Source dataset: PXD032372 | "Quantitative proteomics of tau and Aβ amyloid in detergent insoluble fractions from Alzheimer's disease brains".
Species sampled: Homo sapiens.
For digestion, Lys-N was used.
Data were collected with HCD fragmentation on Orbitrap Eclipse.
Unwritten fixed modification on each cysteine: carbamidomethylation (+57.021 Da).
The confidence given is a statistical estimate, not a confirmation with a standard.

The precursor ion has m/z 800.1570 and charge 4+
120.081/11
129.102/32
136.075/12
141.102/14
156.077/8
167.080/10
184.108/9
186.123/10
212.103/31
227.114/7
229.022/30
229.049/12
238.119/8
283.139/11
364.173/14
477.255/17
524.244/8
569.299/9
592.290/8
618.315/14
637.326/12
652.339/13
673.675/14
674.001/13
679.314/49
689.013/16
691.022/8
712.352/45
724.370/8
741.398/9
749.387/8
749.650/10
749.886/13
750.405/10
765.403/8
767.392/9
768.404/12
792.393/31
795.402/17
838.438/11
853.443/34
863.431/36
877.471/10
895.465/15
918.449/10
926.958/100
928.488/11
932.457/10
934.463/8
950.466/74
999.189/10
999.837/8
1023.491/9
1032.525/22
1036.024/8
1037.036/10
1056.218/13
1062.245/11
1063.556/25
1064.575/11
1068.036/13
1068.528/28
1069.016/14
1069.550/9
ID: none found
Measured neutral mass: 3196.599 Da